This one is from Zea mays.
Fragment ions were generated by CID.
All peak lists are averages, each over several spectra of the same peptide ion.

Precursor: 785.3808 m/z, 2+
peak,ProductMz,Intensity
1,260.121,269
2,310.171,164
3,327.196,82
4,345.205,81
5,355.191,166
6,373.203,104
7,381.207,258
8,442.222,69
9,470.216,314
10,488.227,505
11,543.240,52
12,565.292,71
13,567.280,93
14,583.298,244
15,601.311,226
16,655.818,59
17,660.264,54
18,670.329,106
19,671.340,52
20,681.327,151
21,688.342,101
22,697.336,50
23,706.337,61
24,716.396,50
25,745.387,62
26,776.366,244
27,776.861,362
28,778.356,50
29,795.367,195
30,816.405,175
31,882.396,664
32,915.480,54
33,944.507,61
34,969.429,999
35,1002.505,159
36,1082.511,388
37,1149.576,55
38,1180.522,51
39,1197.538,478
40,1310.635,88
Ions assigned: y2 +YK at 310.17, y3 +A at 381.21, y4 +W at 567.28, y5 +N at 681.33, y6 +N at 795.37, y7 +S at 882.40, y8 +S at 969.43, y9 +L at 1082.51, y10 +D at 1197.54, y11²⁺ +I at 655.82, y12²⁺ +T at 706.34, b3 +TGT at 260.12, b4 +I at 373.20, b5 +D at 488.23, b6 +L at 601.31, b7 +S at 688.34, y12-H2O²⁺ at 697.34, b4-H2O at 355.19, b5-H2O at 470.22, b6-H2O at 583.30, b7-H2O at 670.33, a4 at 345.21, parent-H2O²⁺ at 776.37, parent-NH3²⁺ at 776.86, b7-H2O+i at 671.34
Candidates:
  TGTIDLSSNNWAYK, very strong, 99%
PTMs: none | Chemical formula: C69H104N18O24 | Matched intensity: 85% | Residues whose order the peaks leave open: T1-G2, Y13-K14